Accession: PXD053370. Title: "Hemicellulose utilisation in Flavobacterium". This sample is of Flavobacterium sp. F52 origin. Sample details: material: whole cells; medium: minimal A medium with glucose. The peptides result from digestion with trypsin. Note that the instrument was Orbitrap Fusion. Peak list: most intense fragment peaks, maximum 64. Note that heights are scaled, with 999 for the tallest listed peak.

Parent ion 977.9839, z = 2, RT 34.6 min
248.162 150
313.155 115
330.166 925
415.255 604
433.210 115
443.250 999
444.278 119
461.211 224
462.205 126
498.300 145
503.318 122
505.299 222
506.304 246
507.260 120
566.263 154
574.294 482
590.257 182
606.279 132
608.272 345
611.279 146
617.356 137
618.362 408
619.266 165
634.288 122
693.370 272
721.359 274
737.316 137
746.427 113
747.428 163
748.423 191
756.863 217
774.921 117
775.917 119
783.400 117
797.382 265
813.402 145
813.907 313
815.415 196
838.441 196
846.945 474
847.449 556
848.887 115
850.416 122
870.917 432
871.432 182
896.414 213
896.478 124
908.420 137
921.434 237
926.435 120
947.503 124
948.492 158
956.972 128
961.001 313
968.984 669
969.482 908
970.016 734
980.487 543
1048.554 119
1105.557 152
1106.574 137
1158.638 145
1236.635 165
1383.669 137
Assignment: ITDIMFEGTAEELKETK
Confidence: 99%
Modified residues: none
Molecular formula: C85H139N19O31S
Theoretical neutral mass: 1953.9605 Da
Precursor mass error: -3.7 ppm
Share of listed intensity explained: 43%
Cleavages seen: 12 of 16
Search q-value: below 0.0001
Neutral mass: 1953.953 Da
Order not fixed by the main ion series: A10-E11, E12-L13, K14-E15, T16-K17
Ions assigned: 248.162 y2+, 330.166 b3+, 415.255 a4+, 443.250 b4+, 505.299 y4+, 574.294 b5+, 721.359 b6+, 747.428 y6+, 756.863 y13++, 813.402 y14++, 850.416 b7+, 870.917 y15++, 896.414 b16-NH3++, 921.434 y16++, 947.503 y8+, 968.984 parent-H2O++, 969.482 parent-NH3++, 1048.554 y9+, 1105.557 y10+